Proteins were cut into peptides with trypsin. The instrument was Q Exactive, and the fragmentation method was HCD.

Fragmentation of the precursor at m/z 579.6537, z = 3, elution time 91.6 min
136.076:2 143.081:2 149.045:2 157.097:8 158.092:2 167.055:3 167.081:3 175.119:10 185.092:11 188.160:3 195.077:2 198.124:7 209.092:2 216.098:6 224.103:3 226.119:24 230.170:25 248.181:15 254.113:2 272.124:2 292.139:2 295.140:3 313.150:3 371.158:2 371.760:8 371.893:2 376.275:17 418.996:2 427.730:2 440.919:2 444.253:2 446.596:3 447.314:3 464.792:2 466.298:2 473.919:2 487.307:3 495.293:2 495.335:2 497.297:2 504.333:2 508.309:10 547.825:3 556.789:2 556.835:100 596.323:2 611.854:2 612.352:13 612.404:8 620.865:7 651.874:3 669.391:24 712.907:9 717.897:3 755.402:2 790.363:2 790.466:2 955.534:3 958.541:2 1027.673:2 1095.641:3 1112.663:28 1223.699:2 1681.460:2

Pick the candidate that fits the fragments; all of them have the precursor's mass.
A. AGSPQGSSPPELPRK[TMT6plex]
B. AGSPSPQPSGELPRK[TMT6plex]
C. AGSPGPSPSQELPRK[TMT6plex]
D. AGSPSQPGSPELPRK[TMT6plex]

(B)

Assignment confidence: 0.99
Labelled peaks: y8++ 556.835, y8 1112.663, tag ion 230.170, internal PQ 226.119, y10++ 669.391, y1 376.275, y9-NH3++ 612.352, internal SP 185.092, y7++ 508.309, y11++ 712.907, y3-NH3 612.404, y4++ 371.760, internal SP-CO 157.097, internal PQ-CO 198.124, y9++ 620.865, b3 216.098, internal SP-H2O 167.081, y8-H2O++ 547.825, b4 313.150, y8-NH3 1095.641, b4-H2O 295.140, y6++ 464.792, internal PSGE 371.158, y9-NH3 1223.699, internal SPS-H2O 254.113, y9-H2O++ 611.854, internal SPS 272.124